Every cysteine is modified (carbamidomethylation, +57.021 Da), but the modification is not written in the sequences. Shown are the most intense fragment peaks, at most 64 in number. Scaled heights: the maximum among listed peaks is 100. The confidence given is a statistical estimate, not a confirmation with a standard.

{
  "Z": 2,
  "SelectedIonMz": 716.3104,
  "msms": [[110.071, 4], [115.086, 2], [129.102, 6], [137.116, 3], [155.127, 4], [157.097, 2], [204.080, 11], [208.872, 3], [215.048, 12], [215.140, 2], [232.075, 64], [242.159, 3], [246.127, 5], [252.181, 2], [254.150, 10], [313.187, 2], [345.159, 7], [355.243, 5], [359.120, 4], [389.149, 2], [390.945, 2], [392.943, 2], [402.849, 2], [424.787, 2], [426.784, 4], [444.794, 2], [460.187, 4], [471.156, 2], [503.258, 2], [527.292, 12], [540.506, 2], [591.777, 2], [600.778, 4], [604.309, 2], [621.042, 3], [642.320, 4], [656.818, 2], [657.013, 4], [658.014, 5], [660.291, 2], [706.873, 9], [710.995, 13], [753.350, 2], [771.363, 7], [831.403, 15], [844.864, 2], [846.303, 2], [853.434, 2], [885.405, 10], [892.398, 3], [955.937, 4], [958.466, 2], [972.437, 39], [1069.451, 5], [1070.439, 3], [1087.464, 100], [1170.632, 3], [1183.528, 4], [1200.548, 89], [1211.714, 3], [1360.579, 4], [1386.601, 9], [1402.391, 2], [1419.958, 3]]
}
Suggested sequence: ACIDSNEDGDLSK[+8.0142] 0.99
PTMs: a heavy SILAC label on K13
Formula: C49[13C]6H90N14[15N]2O26S
Monoisotopic mass: 1430.6075 Da
Source protein: Tripeptidyl-peptidase 2 (TPP2, P29144)
Position in protein: 208-220
Matched peaks: y1-H2O 137.116, y1 155.127, a2 204.080, b2 232.075, y2 242.159, b3 345.159, y3 355.243, internal-NED 359.120, internal-CID 389.149, b4 460.187, y5 527.292, y11-H2O²⁺ 591.777, y11²⁺ 600.778, y6 642.320, y7-H2O 753.350, y7 771.363, y8 885.405, y9 972.437, y10-H2O 1069.451, y10-NH3 1070.439, y10 1087.464, y11-NH3 1183.528, y11 1200.548, y12 1360.579

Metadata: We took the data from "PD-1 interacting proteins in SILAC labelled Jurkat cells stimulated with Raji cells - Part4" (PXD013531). Organism of origin: Homo sapiens. Sample conditions: strain: Jurkat T cells with heavy-labelled Raji B cells; material: PD-1-OST affinity-purified complexes from cell lysate; extract: Strep-Tactin affinity purification. The peptides result from digestion with trypsin. MS/MS acquired on Orbitrap Fusion Lumos. Fragment peaks have been charge-reduced to 1+ wherever their charge could be determined.